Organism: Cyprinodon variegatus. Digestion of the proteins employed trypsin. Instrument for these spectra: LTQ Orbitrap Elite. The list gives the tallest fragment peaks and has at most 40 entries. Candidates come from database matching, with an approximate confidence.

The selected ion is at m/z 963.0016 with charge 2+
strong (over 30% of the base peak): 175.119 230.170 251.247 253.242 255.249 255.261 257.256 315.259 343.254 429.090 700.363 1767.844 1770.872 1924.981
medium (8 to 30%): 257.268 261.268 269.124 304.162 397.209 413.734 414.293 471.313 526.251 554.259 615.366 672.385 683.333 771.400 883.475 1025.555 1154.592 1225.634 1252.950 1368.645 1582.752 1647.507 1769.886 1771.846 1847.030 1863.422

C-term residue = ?
Arginine, R.

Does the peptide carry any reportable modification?
Yes, it has a TMT 6/10/11-plex tag on the N-terminus.

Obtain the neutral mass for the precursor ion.
The m/z less the proton mass (1.00728), all multiplied by 2, is 1923.989 Da.

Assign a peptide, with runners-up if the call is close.
(+229.16)-LAGSGGPGGAAEAPGLEER
ID confidence: almost certain
Next best: none found

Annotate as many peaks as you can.
175.119 y1
230.170 tag ion
269.124 int(GGPG)
304.162 y2
315.259 a1
343.254 b1
397.209 int(PGLE)
414.293 b2
471.313 b3
526.251 int(PGLEE)
615.366 b5
672.385 b6
683.333 y6-NH3
700.363 y6
771.400 y7
883.475 b9
1025.555 b11
1154.592 b12
1225.634 b13
1582.752 y18
1924.981 precursor

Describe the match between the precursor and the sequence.
That is an error of +1.7 ppm, since the calculated m/z is 962.9999.

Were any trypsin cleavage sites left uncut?
No, none.